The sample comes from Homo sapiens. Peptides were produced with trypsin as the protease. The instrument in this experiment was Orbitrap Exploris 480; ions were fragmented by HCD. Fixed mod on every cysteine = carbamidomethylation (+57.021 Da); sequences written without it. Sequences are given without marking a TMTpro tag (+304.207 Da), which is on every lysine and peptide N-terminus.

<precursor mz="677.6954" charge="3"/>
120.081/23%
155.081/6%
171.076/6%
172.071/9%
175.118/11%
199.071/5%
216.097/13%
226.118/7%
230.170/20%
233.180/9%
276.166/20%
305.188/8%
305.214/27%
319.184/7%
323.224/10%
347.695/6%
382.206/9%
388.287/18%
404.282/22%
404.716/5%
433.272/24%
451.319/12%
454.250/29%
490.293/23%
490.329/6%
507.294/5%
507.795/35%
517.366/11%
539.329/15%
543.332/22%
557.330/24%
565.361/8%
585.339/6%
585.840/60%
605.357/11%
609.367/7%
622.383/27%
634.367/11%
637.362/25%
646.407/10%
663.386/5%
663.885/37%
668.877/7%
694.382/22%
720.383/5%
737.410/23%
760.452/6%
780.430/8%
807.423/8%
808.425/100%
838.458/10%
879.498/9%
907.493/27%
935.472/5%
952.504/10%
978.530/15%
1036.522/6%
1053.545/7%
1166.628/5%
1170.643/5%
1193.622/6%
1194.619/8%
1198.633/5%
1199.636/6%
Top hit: QGFGNVATNTDGKN
Match probability: 99%
Elemental formula: C74[13C]14H141N21[15N]4O29 | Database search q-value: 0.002 | Source protein: Fibrinogen beta chain (FGB, P02675) | Residues: 301-314 | Termini: one end was not made by the enzyme | Stretches of unproven order: K13-N14
What each peak is: 565.36 = y2, 622.38 = y3, 737.41 = y4, 838.46 = y5, 952.50 = y6, 1053.55 = y7, 433.27 = b1, 490.29 = b2, 637.36 = b3, 694.38 = b4, 808.43 = b5, 907.49 = b6, 978.53 = b7, 1193.62 = b9, 605.36 = y3-NH3, 720.38 = y4-NH3, 935.47 = y6-NH3, 1036.52 = y7-NH3, 609.37 = a3, 780.43 = a5, 879.50 = a6, 172.07 = GN internal, 216.10 = TN internal, 490.33 = GK internal, 120.08 = F immonium, 305.21 = cleaved tag, 1194.62 = b9 iso1